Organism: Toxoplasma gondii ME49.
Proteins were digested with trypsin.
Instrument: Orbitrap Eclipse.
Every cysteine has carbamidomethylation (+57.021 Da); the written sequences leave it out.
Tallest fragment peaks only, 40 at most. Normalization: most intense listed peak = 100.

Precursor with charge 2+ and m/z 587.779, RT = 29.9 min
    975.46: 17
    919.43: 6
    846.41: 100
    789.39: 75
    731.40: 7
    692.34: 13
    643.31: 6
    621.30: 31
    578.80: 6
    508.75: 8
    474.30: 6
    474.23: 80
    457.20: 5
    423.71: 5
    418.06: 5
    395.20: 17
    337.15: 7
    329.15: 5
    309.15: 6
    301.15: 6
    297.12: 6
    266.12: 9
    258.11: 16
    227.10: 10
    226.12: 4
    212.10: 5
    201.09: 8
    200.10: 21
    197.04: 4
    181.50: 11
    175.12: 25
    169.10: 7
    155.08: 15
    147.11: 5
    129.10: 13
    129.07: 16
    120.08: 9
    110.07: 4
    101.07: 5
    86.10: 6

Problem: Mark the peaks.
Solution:
175.12  y1 +R
474.23  y4 +PSD
621.30  y5 +F
692.34  y6 +A
789.39  y7 +P
395.20  y7++
846.41  y8 +G
423.71  y8++
975.46  y9 +E
129.07  b2 +AG
200.10  b3 +A
329.15  b4 +E
457.20  y4-NH3
101.07  a2
301.15  a4
155.08  internal GP
169.10  internal PA
201.09  internal AE
226.12  internal GPA
258.11  internal GAE
120.08  F immonium

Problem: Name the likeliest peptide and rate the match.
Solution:
  AGAEGPAFPSDR | very strong

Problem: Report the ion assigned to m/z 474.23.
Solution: That's y4 at m/z 474.23, in other words the last 4 residues (PSDR), charge 1+.

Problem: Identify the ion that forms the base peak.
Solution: For m/z 846.41, the assignment is y8: the last 8 residues (GPAFPSDR), charge 1+.